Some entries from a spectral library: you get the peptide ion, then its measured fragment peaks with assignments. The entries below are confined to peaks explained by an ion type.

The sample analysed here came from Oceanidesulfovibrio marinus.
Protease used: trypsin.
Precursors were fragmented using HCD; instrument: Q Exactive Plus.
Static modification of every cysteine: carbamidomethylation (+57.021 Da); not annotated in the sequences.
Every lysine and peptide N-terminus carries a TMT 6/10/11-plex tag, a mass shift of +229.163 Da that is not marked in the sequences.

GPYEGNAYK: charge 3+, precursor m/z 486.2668
102.055   12% (imm. E)
136.075   35% (imm. Y)
230.170   58% (cleaved tag)
287.191   10% (b1)
376.275   100% (y1)
384.242   5% (b2)
519.313   9% (a3)
539.339   45% (y2)
547.306   39% (b3)
610.374   9% (y3)
676.350   18% (b4)
733.373   18% (b5)
847.416   11% (b6)
Confidence: 99%

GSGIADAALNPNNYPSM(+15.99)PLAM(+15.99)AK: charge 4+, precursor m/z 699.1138
136.076   38% (imm. Y)
230.170   100% (cleaved tag)
376.275   77% (y1)
447.312   49% (y2)
530.351   51% (y3-CH4SO)
544.328   25% (b4)
594.349   31% (y3)
601.387   34% (y4-CH4SO)
665.386   50% (y4)
730.393   63% (b6)
801.429   32% (b7)
811.520   27% (y6-CH4SO)
872.466   80% (b8)
875.526   35% (y6)
985.549   27% (b9)
1099.595   36% (b10)
Confidence: 99%

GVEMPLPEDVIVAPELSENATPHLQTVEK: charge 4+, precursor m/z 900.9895
185.165   4% (int VI-CO)
199.108   6% (int TP)
213.160   6% (int VI)
227.102   23% (int PE)
230.170   4% (cleaved tag)
235.119   4% (int PH)
298.139   3% (int APE)
340.186   9% (int LPE)
342.129   100% (int PED)
376.275   11% (y1)
427.219   4% (int PELS)
441.197   28% (int PEDV)
505.318   9% (y2)
515.302   6% (b3)
542.324   4% (y7++)
552.266   10% (int PLPED)
554.281   8% (int PEDVI)
556.261   3% (int PELSE)
590.848   15% (y8++)
604.387   5% (y3)
641.373   5% (y9++)
646.343   27% (b4)
674.695   11% (y16+++)
705.436   7% (y4)
733.911   6% (y11++)
743.399   4% (b5)
798.429   4% (y12++)
828.485   5% (a6)
833.497   8% (y5)
841.949   11% (y13++)
856.479   95% (b6)
898.491   8% (y14++)
946.577   6% (y6)
1002.533   5% (y16-H2O++)
1003.030   8% (y16-NH3++)
1011.539   53% (y16++)
1038.550   3% (y17-NH3++)
1047.057   17% (y17++)
1082.574   3% (b8)
1088.081   3% (y18-NH3++)
1096.591   11% (y18++)
1153.135   3% (y19++)
1180.688   30% (y8)
1197.601   18% (b9)
1281.735   5% (y9)
1296.670   11% (b10)
1409.757   3% (b11)
1508.823   3% (b12)
1579.859   4% (b13)
Confidence: 99%